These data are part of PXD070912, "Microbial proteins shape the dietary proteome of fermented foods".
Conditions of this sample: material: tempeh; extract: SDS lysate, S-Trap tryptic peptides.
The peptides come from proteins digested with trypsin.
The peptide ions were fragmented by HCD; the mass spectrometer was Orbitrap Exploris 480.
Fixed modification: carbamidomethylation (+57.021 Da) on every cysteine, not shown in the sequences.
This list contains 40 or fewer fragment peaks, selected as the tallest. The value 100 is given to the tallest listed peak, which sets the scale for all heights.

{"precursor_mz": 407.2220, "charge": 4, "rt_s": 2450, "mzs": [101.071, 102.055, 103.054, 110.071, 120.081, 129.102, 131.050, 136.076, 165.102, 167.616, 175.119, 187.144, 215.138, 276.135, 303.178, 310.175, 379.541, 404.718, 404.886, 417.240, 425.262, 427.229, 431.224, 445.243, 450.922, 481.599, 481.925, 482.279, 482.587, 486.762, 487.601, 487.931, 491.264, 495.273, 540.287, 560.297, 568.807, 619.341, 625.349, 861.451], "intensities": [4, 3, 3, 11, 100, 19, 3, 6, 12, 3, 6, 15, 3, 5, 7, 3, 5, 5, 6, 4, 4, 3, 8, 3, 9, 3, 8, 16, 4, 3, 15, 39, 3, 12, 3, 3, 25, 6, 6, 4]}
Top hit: FQTLFKNQHGHLR - 99%
Mods: none
Calculated monoisotopic mass: 1624.8586 Da
Precursor error: +0.2 ppm
Matched intensity: 63%
Backbone bonds with an ion: 9 of 12
Precursor neutral mass: 1624.859 Da
Fragment ions: 175.119 (y1), 425.262 (y3), 482.279 (y4), 619.341 (y5), 310.175 (y5++), 861.451 (y7), 431.224 (y7++), 495.273 (y8++), 568.807 (y9++), 379.541 (y9+++), 625.349 (y10++), 417.240 (y10+++), 450.922 (y11+++), 276.135 (b2), 486.762 (y8-NH3++), 560.297 (y9-NH3++), 187.144 (internal TL-CO), 215.138 (internal TL), 101.071 (Imm-Q), 110.071 (Imm-H), 120.081 (Imm-F)